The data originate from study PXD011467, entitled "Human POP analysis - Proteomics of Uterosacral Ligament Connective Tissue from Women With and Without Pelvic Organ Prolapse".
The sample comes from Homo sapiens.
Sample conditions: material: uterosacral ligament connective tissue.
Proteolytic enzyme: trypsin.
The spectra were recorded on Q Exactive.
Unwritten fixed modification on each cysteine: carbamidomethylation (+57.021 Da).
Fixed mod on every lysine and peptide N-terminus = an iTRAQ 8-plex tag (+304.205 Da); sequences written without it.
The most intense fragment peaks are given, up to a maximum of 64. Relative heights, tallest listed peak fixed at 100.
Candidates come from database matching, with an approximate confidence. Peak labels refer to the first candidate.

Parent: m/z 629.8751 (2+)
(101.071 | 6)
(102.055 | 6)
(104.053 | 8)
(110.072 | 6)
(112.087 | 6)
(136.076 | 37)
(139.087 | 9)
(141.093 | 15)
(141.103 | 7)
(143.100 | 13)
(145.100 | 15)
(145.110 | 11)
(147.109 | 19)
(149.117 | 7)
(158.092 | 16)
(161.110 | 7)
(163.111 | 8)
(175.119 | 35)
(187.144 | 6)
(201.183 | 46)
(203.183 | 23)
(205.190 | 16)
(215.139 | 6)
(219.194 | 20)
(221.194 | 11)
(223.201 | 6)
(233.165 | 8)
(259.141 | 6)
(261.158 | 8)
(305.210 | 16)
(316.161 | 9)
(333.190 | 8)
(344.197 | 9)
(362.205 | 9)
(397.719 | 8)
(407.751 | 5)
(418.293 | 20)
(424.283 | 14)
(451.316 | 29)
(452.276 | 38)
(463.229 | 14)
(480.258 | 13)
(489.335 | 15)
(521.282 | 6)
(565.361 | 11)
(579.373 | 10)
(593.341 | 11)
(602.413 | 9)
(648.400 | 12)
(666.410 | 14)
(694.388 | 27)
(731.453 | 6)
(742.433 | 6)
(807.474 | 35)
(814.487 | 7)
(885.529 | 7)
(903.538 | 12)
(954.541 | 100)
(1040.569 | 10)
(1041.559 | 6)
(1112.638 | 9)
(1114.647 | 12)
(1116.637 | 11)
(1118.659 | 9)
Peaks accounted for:
- y1, 175.12
- y3, 333.19
- y4, 480.26
- y5, 593.34
- y6, 694.39
- y7, 807.47
- b1, 452.28
- b2, 565.36
- b3, 666.41
- y1-NH3, 158.09
- y2-NH3, 259.14
- y3-NH3, 316.16
- y4-NH3, 463.23
- b3-H2O, 648.40
- a1, 424.28
- int(TIF-H2O), 344.20
- int(TIF), 362.21
- Imm-R-NH3, 112.09
Possible sequences:
* FITIFGTR [0.99]
Modifications: only the fixed ones; Formula: C53[13C]7H95N14[15N]O14; Mass error: -2.5 ppm; Share of listed intensity explained: 31%; Taxon: Homo sapiens